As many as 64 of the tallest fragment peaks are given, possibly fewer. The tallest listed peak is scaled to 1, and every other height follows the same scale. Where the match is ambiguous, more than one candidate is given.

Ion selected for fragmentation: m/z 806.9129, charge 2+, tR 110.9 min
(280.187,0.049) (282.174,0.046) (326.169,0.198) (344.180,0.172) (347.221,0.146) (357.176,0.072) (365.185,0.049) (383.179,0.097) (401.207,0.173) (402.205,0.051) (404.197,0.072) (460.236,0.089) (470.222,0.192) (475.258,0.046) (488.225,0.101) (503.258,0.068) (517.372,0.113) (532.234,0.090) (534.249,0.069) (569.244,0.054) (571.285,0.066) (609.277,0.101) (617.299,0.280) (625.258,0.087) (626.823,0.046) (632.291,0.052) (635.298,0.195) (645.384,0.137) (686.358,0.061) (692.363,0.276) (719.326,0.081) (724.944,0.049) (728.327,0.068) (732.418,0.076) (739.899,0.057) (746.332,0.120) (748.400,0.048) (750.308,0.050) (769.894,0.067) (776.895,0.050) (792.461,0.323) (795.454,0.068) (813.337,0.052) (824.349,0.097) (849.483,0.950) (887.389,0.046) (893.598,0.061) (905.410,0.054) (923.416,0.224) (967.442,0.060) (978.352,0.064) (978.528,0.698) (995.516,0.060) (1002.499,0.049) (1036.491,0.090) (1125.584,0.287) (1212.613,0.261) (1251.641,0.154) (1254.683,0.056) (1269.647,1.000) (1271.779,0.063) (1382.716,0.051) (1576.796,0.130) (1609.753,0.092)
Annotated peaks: 326.169 [b(3)-H2O] | 344.180 [b(3)] | 401.207 [b(4)] | 470.222 [b(5)-H2O] | 617.299 [b(6)-H2O] | 626.823 [y(12)-NH3^2] | 635.298 [b(6)] | 645.384 [y(6)] | 746.332 [b(7)-H2O] | 792.461 [y(7)] | 849.483 [y(8)] | 978.528 [y(9)] | 1125.584 [y(10)] | 1212.613 [y(11)] | 1251.641 [y(12)-H2O] | 1269.647 [y(12)] | 1382.716 [y(13)]
First choice: (ac)-STIGSFEGFQAVSLK
Conf.: 99%
Modifications: acetylation on the N-terminus | Chemical formula: C73H113N17O24 | Precursor error: -2.0 ppm | Intensity explained: 59% | Bonds covered: 8 of 14 | Protein's organism: Homo sapiens | Precursor neutral mass: 1611.811 Da | Residues whose order the peaks leave open: S1-T2, Q10-K15

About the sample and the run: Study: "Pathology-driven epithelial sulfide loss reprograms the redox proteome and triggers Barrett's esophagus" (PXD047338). Sample source (organism): Homo sapiens. Enzyme used for proteolysis: trypsin. Instrument of acquisition: timsTOF Pro 2.